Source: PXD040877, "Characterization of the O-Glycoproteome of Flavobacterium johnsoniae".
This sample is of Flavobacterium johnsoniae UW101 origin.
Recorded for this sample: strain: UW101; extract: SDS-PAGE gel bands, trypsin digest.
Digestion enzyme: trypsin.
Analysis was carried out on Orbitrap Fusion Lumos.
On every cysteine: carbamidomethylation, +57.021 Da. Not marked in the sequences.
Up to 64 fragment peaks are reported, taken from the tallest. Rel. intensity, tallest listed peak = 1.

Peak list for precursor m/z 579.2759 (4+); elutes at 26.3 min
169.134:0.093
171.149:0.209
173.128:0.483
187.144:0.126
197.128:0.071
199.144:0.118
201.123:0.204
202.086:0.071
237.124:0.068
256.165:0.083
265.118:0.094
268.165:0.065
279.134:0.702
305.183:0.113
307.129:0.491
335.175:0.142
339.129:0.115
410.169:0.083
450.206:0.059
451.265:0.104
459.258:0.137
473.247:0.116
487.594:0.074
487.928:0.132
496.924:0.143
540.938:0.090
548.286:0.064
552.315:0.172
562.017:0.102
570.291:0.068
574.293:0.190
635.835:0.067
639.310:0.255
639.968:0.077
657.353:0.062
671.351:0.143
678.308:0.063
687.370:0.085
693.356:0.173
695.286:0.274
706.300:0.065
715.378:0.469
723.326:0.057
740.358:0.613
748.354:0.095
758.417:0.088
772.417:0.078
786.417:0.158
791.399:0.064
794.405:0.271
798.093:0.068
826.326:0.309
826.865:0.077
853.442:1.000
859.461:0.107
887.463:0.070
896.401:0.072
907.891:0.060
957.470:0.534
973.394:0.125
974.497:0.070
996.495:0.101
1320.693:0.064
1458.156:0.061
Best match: (+26)-AGIEKHELKGDHFMMNDGMK
Confidence in the match: moderate
Not ruled out: n/a
Peak labels: 335.175 y3 +GMK, 450.206 y4 +D, 695.286 y6 +MN, 826.326 y7 +M, 973.394 y8 +F, 826.865 y14^2+, 639.968 y16^3+ +KH, 268.165 b3 +(+26)-AGI, 791.399 b7, 671.351 b12^2+, 496.924 b13^3+ +F, 723.326 b19^3+, 887.463 b8-NH3